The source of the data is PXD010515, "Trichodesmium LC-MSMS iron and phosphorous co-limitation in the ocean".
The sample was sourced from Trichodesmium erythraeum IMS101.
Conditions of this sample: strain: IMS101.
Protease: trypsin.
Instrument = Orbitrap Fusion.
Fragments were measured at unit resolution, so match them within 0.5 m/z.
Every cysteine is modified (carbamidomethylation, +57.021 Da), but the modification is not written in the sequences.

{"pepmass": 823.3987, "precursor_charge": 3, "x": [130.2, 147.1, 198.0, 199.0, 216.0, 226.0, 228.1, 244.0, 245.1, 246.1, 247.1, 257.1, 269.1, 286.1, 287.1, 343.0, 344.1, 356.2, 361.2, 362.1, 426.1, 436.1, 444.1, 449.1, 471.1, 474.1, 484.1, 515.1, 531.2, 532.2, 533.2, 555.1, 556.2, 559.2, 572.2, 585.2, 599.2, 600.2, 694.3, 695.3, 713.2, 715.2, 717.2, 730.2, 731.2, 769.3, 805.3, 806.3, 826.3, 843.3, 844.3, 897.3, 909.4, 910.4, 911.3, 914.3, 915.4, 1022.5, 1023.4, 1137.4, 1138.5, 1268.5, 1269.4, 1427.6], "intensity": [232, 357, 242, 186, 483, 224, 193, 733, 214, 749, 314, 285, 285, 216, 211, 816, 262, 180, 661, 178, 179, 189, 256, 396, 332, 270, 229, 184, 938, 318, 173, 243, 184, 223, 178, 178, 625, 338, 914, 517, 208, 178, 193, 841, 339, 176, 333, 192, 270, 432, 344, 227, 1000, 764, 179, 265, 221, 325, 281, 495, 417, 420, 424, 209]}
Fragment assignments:
  147.1 y1
  216.0 a2
  226.0 b2-18
  228.1 y2-18
  244.0 b2
  246.1 y2
  343.0 b3
  361.2 y3
  362.1 y3 isotope
  471.1 b4
  474.1 y4
  531.2 y5
  532.2 y5 isotope
  599.2 b5
  694.3 y6
  695.3 y6 isotope
  713.2 b6-17
  715.2 b13-18(2+) or b13-17(2+)
  730.2 b6
  731.2 b6 isotope
  769.3 y14-17(2+) or y14-18(2+)
  826.3 b7-17
  843.3 b7
  897.3 b8-17
  909.4 y8
  914.3 b8
  1022.5 y9
  1137.4 y10
  1138.5 y10 isotope
  1268.5 y11
Peptide: NEVQQMLAQSAMDLSQYGIDVK, confident
Formula: C104H170N28O37S2 | Monoisotopic mass: 2467.1723 Da | Matched intensity: 61% | Bonds covered: 17 of 21 | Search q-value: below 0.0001 | Organism: Trichodesmium erythraeum | Residues whose order the peaks leave open: N1-E2, Q9-A11, S15-Q16